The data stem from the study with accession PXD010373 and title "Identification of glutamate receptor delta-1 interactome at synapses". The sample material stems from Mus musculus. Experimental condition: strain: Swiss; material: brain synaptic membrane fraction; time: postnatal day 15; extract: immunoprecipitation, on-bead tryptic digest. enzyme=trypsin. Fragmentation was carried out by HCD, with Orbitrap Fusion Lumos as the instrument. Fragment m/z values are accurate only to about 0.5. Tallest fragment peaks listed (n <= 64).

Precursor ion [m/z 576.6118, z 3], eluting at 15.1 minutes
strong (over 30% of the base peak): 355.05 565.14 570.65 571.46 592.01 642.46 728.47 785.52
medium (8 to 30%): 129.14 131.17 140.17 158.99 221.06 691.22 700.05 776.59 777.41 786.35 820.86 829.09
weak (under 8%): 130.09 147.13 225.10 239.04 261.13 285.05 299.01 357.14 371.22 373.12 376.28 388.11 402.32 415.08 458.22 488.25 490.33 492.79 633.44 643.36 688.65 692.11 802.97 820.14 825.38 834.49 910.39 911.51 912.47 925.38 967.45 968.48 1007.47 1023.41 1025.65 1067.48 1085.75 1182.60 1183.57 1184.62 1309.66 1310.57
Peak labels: 147.13 [y1 +K], 261.13 [y2 +N], 490.33 [y4 +TK], 492.79 [y8^2], 1182.60 [y10 +PT], 592.01 [y10^2], 642.46 [y11^2 +T], 700.05 [y12^2 +D], 728.47 [y13^2 +G], 785.52 [y14^2 +N], 829.09 [y15^2 +S], 158.99 [b2 +AS], 129.14 [y1-18], 371.22 [y3-18], 967.45 [y8-17], 633.44 [y11-18^2], 776.59 [y14-18^2], 131.17 [a2 or y2^2], 691.22 [y12-18^2 or y12-17^2], 570.65 [parent-18^3], 968.48 [y8-17 iso1], 1183.57 [y10 iso1]
Match: ASNGDTPTHEDLTKNK
Assignment confidence: firm, 99%
Modifications: none; Backbone bonds with an ion: 10 of 15; From protein: Protein 4.1 (Epb41, P48193); Organism: Mus musculus